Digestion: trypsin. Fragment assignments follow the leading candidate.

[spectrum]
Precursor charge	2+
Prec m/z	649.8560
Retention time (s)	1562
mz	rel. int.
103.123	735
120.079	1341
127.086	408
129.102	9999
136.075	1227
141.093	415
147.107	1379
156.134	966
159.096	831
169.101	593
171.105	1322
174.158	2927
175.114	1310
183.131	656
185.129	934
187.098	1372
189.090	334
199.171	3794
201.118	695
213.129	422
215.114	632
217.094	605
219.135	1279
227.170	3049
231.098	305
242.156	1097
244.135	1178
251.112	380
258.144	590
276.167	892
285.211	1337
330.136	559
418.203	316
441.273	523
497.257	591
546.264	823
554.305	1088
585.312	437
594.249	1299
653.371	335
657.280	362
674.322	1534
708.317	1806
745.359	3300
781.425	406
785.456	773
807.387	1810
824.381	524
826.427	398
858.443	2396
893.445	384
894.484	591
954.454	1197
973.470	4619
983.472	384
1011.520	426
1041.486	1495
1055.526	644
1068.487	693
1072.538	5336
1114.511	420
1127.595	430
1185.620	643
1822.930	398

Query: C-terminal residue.
That is arginine (R).

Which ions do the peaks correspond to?
y9 (1072.538) | y8 (973.470) | y6 (745.359) | y7 (858.443) | y5 (674.322) | y4 (546.264) | y10 (1185.620) | b4 (441.273) | y3 (418.203)

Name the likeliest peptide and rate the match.
ILVDLAQQQDR
ID confidence: 99%

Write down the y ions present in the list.
y3, y4, y5, y6, y7, y8, y9 and y10.

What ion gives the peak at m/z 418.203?
The peak at m/z 418.203 is assigned to y3, which represents the last 3 residues (QDR), charge 1+.